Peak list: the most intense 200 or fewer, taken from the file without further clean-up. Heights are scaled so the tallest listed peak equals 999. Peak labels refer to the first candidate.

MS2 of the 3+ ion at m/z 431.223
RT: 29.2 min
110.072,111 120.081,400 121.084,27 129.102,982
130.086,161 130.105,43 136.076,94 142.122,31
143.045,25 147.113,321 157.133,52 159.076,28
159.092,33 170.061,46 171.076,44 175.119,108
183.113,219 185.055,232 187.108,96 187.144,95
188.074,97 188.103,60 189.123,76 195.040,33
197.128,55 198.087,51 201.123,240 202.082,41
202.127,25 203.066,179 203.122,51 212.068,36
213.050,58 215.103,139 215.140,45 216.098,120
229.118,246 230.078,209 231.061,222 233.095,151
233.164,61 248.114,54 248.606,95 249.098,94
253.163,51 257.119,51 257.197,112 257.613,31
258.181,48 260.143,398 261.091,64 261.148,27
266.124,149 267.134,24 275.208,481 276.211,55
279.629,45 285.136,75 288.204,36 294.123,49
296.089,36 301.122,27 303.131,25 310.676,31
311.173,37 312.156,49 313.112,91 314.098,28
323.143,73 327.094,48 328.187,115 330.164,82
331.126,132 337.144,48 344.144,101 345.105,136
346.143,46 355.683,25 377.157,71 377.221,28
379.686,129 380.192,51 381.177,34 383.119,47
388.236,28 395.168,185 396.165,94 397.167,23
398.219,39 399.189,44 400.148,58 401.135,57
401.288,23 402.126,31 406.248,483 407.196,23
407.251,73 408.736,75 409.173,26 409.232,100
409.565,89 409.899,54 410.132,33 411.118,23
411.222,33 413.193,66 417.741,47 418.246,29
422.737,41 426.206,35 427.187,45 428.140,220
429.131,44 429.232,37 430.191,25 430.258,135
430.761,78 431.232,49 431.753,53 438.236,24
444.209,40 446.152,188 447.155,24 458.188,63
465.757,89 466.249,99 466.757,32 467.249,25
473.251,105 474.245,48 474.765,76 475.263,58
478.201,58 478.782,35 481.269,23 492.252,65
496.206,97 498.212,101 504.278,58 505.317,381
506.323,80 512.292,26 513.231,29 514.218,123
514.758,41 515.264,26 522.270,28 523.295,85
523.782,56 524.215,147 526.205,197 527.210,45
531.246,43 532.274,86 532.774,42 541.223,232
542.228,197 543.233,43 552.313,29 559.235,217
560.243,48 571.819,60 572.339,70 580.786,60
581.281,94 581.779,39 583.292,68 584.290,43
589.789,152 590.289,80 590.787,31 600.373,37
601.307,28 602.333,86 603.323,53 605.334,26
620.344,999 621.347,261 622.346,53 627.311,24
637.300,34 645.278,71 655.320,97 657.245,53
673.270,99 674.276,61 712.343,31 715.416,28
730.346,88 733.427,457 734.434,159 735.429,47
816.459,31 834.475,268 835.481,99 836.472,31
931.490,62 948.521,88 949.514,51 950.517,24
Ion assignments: 147.113 = y1 +K, 275.208 = y2 +K, 406.248 = y3 +M, 505.317 = y4 +V, 253.163 = y4^2, 620.344 = y5 +D, 310.676 = y5^2, 733.427 = y6 +L, 834.475 = y7 +T, 417.741 = y7^2, 948.521 = y8 +N, 474.765 = y8^2, 532.274 = y9^2 +D, 589.789 = y10^2 +D, 229.118 = b2 +LD, 344.144 = b3 +D, 458.188 = b4 +N, 559.235 = b5 +T, 129.102 = y1-H2O, 130.086 = y1-NH3, 257.197 = y2-H2O, 258.181 = y2-NH3, 388.236 = y3-H2O, 602.333 = y5-H2O, 603.323 = y5-NH3, 715.416 = y6-H2O, 816.459 = y7-H2O, 408.736 = y7-H2O^2, 409.232 = y7-NH3^2, 931.490 = y8-NH3, 465.757 = y8-H2O^2, 466.249 = y8-NH3^2, 580.786 = y10-H2O^2, 581.281 = y10-NH3^2, 541.223 = b5-H2O, 201.123 = a2, 430.191 = a4, 187.108 = int. DV-CO, 187.144 = int. TL-CO, 188.103 = int. NT-CO, 197.128 = int. TL-H2O, 198.087 = int. NT-H2O, 202.082 = int. DN-CO, 203.066 = int. DD-CO, 215.103 = int. DV, 215.140 = int. TL, 216.098 = int. NT, 230.078 = int. DN, 231.061 = int. DD, 260.143 = int. MK, 312.156 = int. TLD-H2O, 313.112 = int. DNT-H2O, 328.187 = int. LDV, 330.164 = int. TLD, 331.126 = int. DNT, 345.105 = int. DDN, 346.143 = int. DVM, 429.232 = int. TLDV, 444.209 = int. DNTL, 446.152 = int. DDNT, 130.105 = y1-H2O isotope, 202.127 = a2 isotope, 261.148 = int. MK isotope, 276.211 = y2 isotope, 407.251 = y3 isotope, 418.246 = y7^2 isotope, 447.155 = int. DDNT isotope, 475.263 = y8^2 isotope, 506.323 = y4 isotope, 532.774 = y9^2 isotope, 560.243 = b5 isotope, 581.779 = y10-NH3^2 isotope, 590.289 = y10^2 isotope, 590.787 = y10^2 2nd isotope, 621.347 = y5 isotope, 622.346 = y5 2nd isotope, 734.434 = y6 isotope, 835.481 = y7 isotope
Candidate peptides:
1. LDDNTLDVMKK: 99%
Modifications: none
Chemical formula: C54H94N14O20S
Share of listed intensity explained: 58%
Neutral mass: 1290.647 Da
Order not fixed by the main ion series: none

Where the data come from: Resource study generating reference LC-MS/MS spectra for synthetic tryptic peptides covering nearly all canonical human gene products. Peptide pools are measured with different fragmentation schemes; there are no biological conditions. Conditions of this sample: run type: standard. Ion dissociation was performed by HCD. Source: synthetic peptides.